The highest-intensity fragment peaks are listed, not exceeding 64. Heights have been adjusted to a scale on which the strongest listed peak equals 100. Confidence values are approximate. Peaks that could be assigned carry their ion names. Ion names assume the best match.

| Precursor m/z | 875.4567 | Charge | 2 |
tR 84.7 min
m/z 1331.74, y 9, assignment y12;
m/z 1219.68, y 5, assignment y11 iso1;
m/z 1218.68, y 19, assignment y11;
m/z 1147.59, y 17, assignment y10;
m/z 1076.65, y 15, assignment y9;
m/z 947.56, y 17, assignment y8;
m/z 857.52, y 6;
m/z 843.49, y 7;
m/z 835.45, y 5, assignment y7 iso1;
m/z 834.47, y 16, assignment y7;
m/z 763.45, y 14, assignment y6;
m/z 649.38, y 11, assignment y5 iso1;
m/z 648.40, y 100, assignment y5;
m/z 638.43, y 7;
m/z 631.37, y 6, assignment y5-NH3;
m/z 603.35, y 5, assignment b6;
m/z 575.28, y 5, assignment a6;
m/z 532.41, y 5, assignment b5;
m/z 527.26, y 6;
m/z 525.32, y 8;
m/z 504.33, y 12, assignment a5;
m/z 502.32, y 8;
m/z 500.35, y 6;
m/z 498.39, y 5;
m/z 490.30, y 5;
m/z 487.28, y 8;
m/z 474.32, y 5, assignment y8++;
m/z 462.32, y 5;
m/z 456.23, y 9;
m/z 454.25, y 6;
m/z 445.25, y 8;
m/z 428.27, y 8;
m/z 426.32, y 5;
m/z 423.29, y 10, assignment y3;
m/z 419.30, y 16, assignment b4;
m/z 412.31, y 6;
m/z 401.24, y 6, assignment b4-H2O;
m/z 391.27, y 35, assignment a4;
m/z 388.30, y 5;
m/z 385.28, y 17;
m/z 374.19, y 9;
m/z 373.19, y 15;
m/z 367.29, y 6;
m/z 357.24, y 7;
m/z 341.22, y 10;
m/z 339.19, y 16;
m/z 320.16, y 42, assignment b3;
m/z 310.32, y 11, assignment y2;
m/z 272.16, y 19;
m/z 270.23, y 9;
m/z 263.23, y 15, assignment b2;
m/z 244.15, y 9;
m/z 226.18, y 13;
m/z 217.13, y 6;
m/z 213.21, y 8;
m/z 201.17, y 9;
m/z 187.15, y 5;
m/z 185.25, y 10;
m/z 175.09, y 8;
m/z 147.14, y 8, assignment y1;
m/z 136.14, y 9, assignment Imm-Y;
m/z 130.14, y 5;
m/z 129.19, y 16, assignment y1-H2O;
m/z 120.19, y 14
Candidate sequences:
1. FDGVLAAELADPQLYK | very high, 99%
Modified residues: none
Mass error: +0.2 ppm
Bonds covered: 13 of 15
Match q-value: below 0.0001
Observed mass: 1748.899 Da

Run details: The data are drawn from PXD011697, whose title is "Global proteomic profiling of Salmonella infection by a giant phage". The sample: organism: Salmonella enterica serovar Typhimurium; material: cells; medium: M9CA medium with glucose. Digestion was done with trypsin. The instrument in this experiment was Orbitrap Fusion Lumos. Low-resolution MS/MS; allow 0.5 m/z on fragment masses.